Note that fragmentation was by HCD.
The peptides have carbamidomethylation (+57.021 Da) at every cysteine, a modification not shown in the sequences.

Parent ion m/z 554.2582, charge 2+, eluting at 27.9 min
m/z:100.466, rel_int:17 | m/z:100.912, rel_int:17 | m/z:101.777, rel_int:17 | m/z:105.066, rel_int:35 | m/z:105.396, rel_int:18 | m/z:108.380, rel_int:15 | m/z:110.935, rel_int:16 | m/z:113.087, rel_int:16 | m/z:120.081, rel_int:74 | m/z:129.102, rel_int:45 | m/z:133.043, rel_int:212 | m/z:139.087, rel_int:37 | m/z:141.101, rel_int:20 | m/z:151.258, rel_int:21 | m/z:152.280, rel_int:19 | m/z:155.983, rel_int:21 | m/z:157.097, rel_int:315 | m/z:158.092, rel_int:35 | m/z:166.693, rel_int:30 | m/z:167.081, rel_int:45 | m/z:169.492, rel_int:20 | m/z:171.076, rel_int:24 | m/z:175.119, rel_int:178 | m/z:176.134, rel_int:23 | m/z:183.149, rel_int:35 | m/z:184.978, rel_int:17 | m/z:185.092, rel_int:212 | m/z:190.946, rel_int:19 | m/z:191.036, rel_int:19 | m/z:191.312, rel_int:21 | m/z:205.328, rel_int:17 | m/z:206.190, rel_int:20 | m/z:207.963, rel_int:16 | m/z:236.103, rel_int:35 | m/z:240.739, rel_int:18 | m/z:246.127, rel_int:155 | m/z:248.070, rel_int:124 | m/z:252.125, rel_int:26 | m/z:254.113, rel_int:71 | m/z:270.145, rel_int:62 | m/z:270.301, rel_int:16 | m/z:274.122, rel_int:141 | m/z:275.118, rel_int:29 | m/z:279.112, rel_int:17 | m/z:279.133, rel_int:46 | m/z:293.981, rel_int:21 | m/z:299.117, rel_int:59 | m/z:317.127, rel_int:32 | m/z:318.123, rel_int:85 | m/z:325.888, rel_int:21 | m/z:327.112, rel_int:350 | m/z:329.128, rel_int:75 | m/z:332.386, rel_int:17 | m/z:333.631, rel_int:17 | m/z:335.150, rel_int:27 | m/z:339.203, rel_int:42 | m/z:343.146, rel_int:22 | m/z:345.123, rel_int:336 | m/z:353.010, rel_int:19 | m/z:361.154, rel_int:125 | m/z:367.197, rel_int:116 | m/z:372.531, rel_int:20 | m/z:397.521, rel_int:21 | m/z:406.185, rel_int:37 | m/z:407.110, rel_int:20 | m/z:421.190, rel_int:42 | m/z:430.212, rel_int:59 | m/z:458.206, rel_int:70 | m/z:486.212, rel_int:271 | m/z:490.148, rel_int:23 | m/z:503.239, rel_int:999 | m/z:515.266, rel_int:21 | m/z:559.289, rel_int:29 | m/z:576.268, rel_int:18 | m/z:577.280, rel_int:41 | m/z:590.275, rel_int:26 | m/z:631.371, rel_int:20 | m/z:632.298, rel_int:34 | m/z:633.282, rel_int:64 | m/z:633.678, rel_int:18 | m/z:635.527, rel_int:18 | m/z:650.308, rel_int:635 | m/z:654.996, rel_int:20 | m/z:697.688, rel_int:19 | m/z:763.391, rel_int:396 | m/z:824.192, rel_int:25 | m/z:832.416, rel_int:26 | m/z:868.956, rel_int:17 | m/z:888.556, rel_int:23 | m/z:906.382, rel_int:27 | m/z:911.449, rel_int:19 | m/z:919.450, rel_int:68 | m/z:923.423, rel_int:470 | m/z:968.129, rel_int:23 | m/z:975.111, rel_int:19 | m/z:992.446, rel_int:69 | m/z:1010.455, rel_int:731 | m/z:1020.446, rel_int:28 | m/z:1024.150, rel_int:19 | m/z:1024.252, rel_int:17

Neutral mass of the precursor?
First m/z − 1.00728, then × 2: 1106.502 Da.

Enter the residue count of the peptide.
Residues: 9.

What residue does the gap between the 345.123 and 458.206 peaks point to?
The spacing comes out at 113.083. That corresponds to leucine or isoleucine (L/I), residue mass 113.084.

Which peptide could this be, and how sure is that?
PSCLFPACR (prob. 0.99)

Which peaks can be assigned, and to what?
120.081: imm. F; 133.043: imm. C(cam); 157.097: a2+; 158.092: y1-NH3+; 167.081: b2-H2O+; 175.119: y1+; 185.092: b2+; 246.127: internal-CL-CO; 248.070: internal-SC; 252.125: y4++; 274.122: internal-CL; 317.127: a3+; 318.123: y2-NH3+; 327.112: b3-H2O+; 329.128: internal-PAC; 335.150: y2+; 343.146: internal-SCL-H2O; 345.123: b3+; 361.154: internal-SCL; 406.185: y3+; 421.190: internal-CLF; 430.212: a4+; 458.206: b4+; 486.212: y4-NH3+; 503.239: y4+; 633.282: y5-NH3+; 650.308: y5+; 763.391: y6+; 923.423: y7+; 992.446: y8-H2O+; 1010.455: y8+

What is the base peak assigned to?
The identity of the m/z 503.239 peak is y4+: the last 4 residues (PACR), charge 1+.

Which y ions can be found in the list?
y1, y2, y3, y4, y5, y6, y7 and y8.

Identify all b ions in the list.
b2, b3 and b4.

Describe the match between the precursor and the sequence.
Calc. m/z 554.2573, error +1.6 ppm.